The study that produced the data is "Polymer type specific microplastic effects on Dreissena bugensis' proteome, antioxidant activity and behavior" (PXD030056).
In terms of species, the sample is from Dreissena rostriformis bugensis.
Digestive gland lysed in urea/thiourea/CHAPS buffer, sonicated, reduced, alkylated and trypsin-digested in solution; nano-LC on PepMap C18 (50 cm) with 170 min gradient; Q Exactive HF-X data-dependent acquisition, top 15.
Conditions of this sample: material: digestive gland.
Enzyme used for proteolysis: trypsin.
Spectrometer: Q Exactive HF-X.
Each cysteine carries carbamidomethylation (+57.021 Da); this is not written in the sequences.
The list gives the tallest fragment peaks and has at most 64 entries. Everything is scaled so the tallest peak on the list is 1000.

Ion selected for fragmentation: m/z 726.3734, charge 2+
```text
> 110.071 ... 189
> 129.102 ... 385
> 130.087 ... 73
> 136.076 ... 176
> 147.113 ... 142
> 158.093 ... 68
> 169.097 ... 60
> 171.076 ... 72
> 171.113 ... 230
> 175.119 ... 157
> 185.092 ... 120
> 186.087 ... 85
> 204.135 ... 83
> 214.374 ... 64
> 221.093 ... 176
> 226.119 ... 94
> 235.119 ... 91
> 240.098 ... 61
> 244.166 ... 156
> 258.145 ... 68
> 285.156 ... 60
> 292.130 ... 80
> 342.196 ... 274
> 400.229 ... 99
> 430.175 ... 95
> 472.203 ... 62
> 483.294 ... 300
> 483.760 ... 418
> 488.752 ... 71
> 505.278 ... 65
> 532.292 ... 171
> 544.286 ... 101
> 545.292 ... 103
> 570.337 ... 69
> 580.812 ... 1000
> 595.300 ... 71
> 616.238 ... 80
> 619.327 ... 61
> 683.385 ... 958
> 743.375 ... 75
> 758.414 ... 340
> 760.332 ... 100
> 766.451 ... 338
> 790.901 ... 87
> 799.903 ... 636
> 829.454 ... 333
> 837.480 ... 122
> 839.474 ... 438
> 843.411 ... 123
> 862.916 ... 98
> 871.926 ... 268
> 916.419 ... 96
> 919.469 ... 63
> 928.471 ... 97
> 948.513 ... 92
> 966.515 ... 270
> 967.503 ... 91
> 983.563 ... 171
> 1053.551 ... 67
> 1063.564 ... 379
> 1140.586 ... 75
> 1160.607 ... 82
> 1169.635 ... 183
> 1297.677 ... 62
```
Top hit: YGAPPHAGGGIGLER (prob. 99%)
Elemental formula: C64H98N20O19; Mass error: +0.4 ppm; Backbone bonds with an ion: 7 of 14; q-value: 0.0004; Protein: Aspartate--tRNA ligase, cytoplasmic (DPMN_074193, A0A9D3YEV3); Neutral mass: 1450.732 Da; Order not fixed by the main ion series: Y1-G2, G8-E14
Annotated peaks:
  175.119 y1
  758.414 y8
  829.454 y9
  966.515 y10
  483.760 y10^2+
  1063.564 y11
  580.812 y12^2+
  221.093 b2
  292.130 b3
  158.093 y1-NH3
  683.385 y7-H2O
  342.196 y7-H2O^2+
  169.097 int AP
  171.113 int GI
  186.087 int AGG
  226.119 int GAP
  235.119 int PH
  285.156 int GGGI
  110.071 immonium H
  136.076 immonium Y